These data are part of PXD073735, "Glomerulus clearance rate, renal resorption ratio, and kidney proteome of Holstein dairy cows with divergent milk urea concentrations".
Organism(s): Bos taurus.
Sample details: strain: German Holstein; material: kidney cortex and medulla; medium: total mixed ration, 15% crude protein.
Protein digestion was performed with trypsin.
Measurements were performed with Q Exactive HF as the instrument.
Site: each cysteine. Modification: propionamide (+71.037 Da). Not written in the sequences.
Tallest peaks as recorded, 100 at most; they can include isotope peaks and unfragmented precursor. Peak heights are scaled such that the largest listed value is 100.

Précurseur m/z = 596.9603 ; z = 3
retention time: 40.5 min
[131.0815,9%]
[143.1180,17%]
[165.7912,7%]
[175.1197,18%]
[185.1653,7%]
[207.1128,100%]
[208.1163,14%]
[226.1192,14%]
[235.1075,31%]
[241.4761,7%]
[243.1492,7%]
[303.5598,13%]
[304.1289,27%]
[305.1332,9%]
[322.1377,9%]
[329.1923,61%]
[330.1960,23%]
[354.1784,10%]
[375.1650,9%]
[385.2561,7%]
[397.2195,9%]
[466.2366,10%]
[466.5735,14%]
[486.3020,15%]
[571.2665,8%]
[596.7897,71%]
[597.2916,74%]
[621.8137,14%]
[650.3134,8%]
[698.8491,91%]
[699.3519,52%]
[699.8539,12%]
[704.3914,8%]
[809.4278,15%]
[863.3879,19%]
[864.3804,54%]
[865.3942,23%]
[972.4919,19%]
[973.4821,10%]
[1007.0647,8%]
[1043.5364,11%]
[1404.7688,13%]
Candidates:
1. SFSAPGAQAYGHETPLR, probability 99%
Formula: C79H117N23O25; Theoretical neutral mass: 1787.8591 Da; Error: -0.0 ppm; Intensity explained: 51%; Bond coverage: 11 of 16; Source protein: Tensin-1 (TNS1, Q9GLM4); Protein positions: 1195-1211; Organism: Bos taurus; Precursor neutral mass: 1787.859 Da
Peak assignments: 207.1128 [a2] | 698.8491 [y13^2] | 699.3519 [y13^2+i] | 235.1075 [b2] | 304.1289 [b3-H2O] | 972.4919 [y8] | 175.1197 [y1] | 809.4278 [y7] | 486.3020 [y4] | 621.8137 [y11^2] | 226.1192 [int APG] | 208.1163 [a2+i] | 699.8539 [y13^2+2i] | 1043.5364 [y9] | 354.1784 [int PGAQ] | 305.1332 [b3-H2O+i] | 375.1650 [b4-H2O] | 322.1377 [b3] | 650.3134 [y12^2] | 385.2561 [y3]